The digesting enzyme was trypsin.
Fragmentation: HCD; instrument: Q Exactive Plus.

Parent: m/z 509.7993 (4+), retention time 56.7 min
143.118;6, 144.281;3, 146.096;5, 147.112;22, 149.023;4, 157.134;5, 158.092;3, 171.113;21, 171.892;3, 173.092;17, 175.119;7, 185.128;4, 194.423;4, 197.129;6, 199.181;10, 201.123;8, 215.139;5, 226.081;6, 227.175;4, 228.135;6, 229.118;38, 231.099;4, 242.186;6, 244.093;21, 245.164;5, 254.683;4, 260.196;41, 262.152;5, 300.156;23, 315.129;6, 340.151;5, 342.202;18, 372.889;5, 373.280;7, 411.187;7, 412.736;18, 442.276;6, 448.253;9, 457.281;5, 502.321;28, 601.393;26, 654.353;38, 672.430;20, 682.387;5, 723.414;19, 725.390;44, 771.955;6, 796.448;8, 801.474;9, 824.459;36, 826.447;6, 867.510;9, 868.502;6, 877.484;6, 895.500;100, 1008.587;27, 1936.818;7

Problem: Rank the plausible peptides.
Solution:
#1 ATLRPDAVAILNEAVEILK (confidence 99%)

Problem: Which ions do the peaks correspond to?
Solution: 143.118 [int AV-CO]; 147.112 [y1]; 157.134 [int AI-CO]; 171.113 [int AV]; 173.092 [b2]; 185.128 [int AI]; 197.129 [int TL-H2O]; 199.181 [int IL-CO]; 201.123 [int VE-CO]; 215.139 [int TL]; 226.081 [int NE-H2O]; 227.175 [int IL]; 228.135 [int LN]; 229.118 [int VE]; 242.186 [y2-H2O]; 244.093 [int NE]; 260.196 [y2]; 300.156 [int EAV]; 315.129 [int NEA]; 342.202 [int VEI]; 373.280 [y3]; 412.736 [b8 2+]; 442.276 [b4]; 448.253 [b9 2+]; 502.321 [y4]; 601.393 [y5]; 654.353 [b6]; 672.430 [y6]; 725.390 [b7]; 801.474 [y7]; 824.459 [b8]; 877.484 [b9-H2O]; 895.500 [b9]; 1008.587 [b10]

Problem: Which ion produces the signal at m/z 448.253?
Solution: It is b9 2+ at m/z 448.253: the first 9 residues (ATLRPDAVA), charge 2+.